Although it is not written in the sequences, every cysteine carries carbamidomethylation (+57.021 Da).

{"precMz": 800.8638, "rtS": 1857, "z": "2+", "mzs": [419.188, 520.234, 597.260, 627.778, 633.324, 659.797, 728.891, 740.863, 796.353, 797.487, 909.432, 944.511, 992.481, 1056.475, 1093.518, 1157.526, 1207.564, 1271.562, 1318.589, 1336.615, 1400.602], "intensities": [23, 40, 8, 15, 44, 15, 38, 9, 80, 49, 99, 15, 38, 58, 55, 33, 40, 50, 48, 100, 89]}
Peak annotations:
y3 +EDR 419.188
y4 +T 520.234
y5 +L 633.324
y6 +M[Dioxidation] 796.353
y7 +L 909.432
y8 +M[Oxidation] 1056.475
y9 +T 1157.526
y10 +N 1271.562
y11 +E 1400.602
y9-CH4SO 1093.518
y10-CH4SO 1207.564
y10-NH3++ 627.778
y11-CH4SO 1336.615
Candidate: TVENTM[Oxidation]LM[Dioxidation]LTEDR (90%)
Modified residues: oxidation on M6 and dioxidation on M8
Elemental formula: C63H109N17O27S2
Theoretical neutral mass: 1599.7120 Da
Precursor error: +0.6 ppm
Intensity explained: 77%
Backbone bonds with an ion: 9 of 12
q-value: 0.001
Organism: Arabidopsis thaliana
Measured neutral mass: 1599.713 Da
Residues whose order the peaks leave open: T1-V2, E11-R13

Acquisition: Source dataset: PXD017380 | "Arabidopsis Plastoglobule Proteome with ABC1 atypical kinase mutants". Organism: Arabidopsis thaliana. The sample: strain: Col-0; time: 2.5 weeks growth; medium: soil, 16 hour photoperiod. Peptides were produced with trypsin as the protease. Instrument = Q Exactive.